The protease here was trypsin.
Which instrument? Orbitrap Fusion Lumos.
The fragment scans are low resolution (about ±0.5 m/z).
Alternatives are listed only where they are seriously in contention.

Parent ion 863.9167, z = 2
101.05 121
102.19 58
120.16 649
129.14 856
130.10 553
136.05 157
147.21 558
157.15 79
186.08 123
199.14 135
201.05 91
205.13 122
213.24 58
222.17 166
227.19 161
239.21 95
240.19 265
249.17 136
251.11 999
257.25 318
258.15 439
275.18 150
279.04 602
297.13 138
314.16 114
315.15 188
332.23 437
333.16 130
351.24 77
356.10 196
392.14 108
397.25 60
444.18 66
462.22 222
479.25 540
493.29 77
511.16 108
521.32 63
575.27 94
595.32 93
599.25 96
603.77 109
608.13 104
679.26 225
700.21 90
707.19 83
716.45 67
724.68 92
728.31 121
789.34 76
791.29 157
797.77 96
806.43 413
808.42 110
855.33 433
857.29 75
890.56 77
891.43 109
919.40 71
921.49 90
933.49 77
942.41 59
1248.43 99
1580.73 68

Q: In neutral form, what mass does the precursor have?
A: With 1.00728 as the proton mass, (m/z − 1.00728) × 2 = 1725.819 Da.

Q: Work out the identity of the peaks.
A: 147.21 (y1 +K), 275.18 (y2 +Q), 332.23 (y3 +G), 479.25 (y4 +F), 608.13 (y5 +E), 679.26 (y6 +A), 808.42 (y7 +E), 921.49 (y8 +L), 603.77 (y10++ +ER), 279.04 (b2 +DY), 392.14 (b3 +L), 521.32 (b4 +E), 806.43 (b6 +ER), 919.40 (b7 +L), 1248.43 (b10 +EAE), 1580.73 (b13 +FGQ), 129.14 (y1-H2O), 257.25 (y2-H2O), 258.15 (y2-NH3), 314.16 (y3-H2O), 315.15 (y3-NH3), 462.22 (y4-NH3), 789.34 (b6-NH3), 251.11 (a2), 493.29 (a4), 891.43 (a7), 791.29 (y7-NH3 or b13++), 855.33 (precursor-H2O++), 120.16 (imm F), 136.05 (imm Y)

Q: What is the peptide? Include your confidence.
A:
1. DYLEERLEAEFGQK (99%)

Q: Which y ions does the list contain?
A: y1, y2, y3, y4, y5, y6, y7, y8 and y10.

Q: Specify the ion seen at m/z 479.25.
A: Ion y4 is the peak at m/z 479.25: the last 4 residues (FGQK), charge 1+.

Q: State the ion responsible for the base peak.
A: m/z 251.11 corresponds to a2, i.e. the first 2 residues (DY), charge 1+, minus CO.